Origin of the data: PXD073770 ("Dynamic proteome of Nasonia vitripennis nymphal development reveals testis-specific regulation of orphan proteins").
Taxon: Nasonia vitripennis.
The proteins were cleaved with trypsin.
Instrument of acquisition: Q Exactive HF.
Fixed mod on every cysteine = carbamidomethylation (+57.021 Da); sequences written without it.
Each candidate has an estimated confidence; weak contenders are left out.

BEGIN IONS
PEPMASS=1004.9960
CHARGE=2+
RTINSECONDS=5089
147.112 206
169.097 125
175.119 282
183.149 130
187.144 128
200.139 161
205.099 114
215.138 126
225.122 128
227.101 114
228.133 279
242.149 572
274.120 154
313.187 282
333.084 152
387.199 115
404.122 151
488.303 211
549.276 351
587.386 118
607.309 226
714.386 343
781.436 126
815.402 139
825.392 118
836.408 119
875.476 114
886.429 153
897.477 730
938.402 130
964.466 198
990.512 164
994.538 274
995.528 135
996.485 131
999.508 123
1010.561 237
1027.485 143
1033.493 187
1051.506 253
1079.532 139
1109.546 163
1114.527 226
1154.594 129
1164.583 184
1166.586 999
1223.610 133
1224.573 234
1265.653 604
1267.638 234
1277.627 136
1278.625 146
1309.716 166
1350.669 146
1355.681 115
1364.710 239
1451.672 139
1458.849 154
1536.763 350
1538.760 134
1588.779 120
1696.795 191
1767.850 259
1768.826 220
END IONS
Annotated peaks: 175.119 y1 +R, 587.386 y5, 994.538 y8 +MFE, 1166.586 y10 +GD, 1265.653 y11 +V, 1364.710 y12 +V, 1536.763 y14 +GD, 1696.795 y15 +C, 1767.850 y16 +A, 242.149 b2 +LQ, 313.187 b3 +A, 225.122 b2-NH3, 825.392 b8-H2O, 996.485 precursor-NH3(2+), 333.084 int. CGD, 404.122 int. ACGD
Leading candidate: LQACGDVVGDMFEVSIIR - almost certain, 99%
Formula: C86H141N23O28S2
Calculated mass: 2007.9758 Da
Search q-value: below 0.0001
Precursor neutral mass: 2007.977 Da
Residues the ladder does not order: L1-Q2, G5-D6, G9-D10, M11-E13, V14-I17